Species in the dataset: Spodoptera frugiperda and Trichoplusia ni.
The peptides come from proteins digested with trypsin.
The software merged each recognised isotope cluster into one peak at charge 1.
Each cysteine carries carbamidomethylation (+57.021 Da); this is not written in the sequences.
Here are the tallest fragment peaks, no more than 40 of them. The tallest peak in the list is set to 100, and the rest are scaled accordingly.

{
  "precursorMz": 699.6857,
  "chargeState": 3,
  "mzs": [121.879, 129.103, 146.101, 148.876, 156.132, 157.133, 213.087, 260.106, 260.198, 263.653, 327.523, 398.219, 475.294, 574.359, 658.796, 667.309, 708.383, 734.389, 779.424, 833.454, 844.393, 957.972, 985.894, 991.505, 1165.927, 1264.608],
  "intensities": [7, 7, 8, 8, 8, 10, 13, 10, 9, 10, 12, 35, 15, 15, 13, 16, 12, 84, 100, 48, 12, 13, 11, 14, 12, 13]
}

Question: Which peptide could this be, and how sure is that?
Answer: LFHPNVAPDSGEVCVNTLK (very strong, 99%)

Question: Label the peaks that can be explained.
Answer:
y(2)	260.198
y(4)	475.294
y(5)	574.359
y(6)	734.389
y(7)	833.454
b(3)	398.219
b(6)	708.383
b(7)	779.424
b(9)	991.505
b(12)	1264.608
y(1)-H2O	129.103
PD internal	213.087
VC internal	260.106

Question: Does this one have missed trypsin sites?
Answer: Zero missed sites.

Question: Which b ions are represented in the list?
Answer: b3, b6, b7, b9 and b12.

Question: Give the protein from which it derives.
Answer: E2 ubiquitin-conjugating enzyme (LOC126912188, A0A9R0E521, Spodoptera frugiperda), residues 82 to 100; it is shared, with other genes numbering 2.